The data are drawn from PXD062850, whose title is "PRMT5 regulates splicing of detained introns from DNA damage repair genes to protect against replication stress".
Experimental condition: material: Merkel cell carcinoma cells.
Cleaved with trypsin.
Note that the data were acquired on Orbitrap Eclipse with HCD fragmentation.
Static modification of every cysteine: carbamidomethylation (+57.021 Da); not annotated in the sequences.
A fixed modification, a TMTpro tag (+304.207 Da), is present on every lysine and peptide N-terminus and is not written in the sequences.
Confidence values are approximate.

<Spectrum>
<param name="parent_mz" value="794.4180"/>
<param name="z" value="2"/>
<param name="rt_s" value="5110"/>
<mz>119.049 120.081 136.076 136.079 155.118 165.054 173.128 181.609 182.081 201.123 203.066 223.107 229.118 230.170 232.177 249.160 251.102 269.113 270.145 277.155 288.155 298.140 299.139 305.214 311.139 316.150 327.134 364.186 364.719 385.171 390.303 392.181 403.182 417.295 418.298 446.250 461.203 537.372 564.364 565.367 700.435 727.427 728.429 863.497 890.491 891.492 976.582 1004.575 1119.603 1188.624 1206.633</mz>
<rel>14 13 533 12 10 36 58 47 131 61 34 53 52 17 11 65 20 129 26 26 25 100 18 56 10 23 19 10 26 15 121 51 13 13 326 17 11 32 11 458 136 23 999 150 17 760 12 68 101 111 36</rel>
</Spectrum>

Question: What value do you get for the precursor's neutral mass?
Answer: Mass (neutral) 1586.821 Da, computed as (m/z − 1.00728) × 2.

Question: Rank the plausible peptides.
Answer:
1. IFYYIDSLSY	99%

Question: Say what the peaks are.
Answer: Imm-F = 120.081, Imm-Y = 136.076, SL-CO internal = 173.128, y1 = 182.081, SL internal = 201.123, DS internal = 203.066, ID internal = 229.118, YI-CO internal = 249.160, y2-H2O = 251.102, y2 = 269.113, SLS-H2O internal = 270.145, YI internal = 277.155, SLS internal = 288.155, IDS-H2O internal = 298.140, YY-CO internal = 299.139, intact tag = 305.214, FY internal = 311.139, IDS internal = 316.150, YY internal = 327.134, y3-H2O = 364.186, a1 = 390.303, YID internal = 392.181, DSLS internal = 403.182, b1 = 418.298, a2 = 537.372, b2 = 565.367, a3 = 700.435, b3 = 728.429, a4 = 863.497, b4 = 891.492, a5 = 976.582, b5 = 1004.575, b6 = 1119.603, b7-H2O = 1188.624, b7 = 1206.633

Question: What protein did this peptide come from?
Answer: Regucalcin (RGN, Q15493), residues 164 to 173.

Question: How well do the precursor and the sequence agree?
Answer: By calculation the m/z is 794.4169, which means an error of +1.4 ppm.

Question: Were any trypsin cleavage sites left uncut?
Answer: Zero.